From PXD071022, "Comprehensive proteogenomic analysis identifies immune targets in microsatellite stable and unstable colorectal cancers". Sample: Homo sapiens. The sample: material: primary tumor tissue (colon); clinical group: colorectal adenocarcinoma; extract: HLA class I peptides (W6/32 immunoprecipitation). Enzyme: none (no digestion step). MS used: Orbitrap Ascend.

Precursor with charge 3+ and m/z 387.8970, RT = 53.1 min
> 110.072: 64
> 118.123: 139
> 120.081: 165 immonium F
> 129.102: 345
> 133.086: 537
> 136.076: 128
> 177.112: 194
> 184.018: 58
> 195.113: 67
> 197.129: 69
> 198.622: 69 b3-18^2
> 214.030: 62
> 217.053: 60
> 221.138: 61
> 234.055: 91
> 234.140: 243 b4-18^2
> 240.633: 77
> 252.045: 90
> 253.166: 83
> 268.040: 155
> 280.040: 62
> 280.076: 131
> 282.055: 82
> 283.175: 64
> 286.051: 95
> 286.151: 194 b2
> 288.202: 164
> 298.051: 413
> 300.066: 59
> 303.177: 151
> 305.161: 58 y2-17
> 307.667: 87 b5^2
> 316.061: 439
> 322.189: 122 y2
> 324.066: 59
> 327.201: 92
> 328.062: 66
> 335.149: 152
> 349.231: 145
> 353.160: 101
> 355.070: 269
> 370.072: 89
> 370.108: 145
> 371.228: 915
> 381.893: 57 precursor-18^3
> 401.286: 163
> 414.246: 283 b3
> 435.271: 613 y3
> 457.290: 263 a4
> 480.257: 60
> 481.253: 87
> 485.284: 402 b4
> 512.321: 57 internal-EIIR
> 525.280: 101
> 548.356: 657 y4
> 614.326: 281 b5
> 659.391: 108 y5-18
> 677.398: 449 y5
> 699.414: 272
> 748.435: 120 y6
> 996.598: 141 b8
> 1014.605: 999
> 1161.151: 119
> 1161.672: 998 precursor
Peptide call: REKAEIIRF (firm)
Mods: none | Molecular formula: C52H88N16O14 | Theoretical neutral mass: 1160.6666 Da | Cleavages seen: 7 of 8 | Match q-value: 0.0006 | Protein match: Nck-associated protein 1-like (NCKAP1L, P55160) | Protein's organism: Homo sapiens | Neutral mass: 1160.669 Da